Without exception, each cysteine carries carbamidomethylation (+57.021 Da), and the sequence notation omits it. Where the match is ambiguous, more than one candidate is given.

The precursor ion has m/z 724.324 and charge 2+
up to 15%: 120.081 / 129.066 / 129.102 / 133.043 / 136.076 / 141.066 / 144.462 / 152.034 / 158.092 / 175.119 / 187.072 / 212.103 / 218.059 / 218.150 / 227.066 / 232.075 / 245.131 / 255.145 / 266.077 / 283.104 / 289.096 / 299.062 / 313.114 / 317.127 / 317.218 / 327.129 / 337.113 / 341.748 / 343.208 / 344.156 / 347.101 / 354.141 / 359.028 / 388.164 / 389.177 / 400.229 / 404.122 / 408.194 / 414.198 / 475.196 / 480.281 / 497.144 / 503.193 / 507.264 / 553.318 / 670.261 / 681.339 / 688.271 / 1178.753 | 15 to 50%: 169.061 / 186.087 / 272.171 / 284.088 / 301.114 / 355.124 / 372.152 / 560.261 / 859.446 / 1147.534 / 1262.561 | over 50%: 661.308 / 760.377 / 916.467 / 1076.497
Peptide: GQDACGVVTCGAPR
Assignment confidence: high
Mods: only the fixed ones; Monoisotopic mass: 1446.6344 Da; Explained intensity: 83%; Bond coverage: 12 of 13; Protein: Glutamate--tRNA ligase, mitochondrial (A0A0F7SPN7); Protein positions: 565-578; Order taken from the database: G1-Q2
Ions assigned: 129.07 GA internal, 133.04 immonium C(cam), 158.09 a2, 169.06 b2-NH3, 175.12 y1, 186.09 b2, 187.07 DA internal, 218.06 CG internal, 232.08 AC internal, 255.15 y2-NH3, 272.17 y2, 283.10 b3-H2O, 284.09 b3-NH3, 289.10 ACG internal, 301.11 b3, 317.13 CGV internal, 343.21 y3, 344.16 a4, 347.10 DAC internal, 354.14 b4-H2O, 355.12 b4-NH3, 372.15 b4, 388.16 ACGV internal, 400.23 y4, 404.12 DACG internal, 560.26 y5, 661.31 y6, 670.26 b7-H2O, 688.27 b7, 760.38 y7, 859.45 y8, 916.47 y9, 1076.50 y10, 1147.53 y11, 1262.56 y12

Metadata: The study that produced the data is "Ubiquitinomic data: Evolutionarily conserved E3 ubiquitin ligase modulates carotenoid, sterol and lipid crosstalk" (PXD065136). Sample organism: Phaffia rhodozyma. Sample conditions: strain: CBS 6938; material: cells; time: 12 h culture; extract: K-ε-GG ubiquitin remnant peptide enrichment. The protein sample was treated with trypsin for digestion. Instrument and fragmentation method: Q Exactive HF-X, HCD.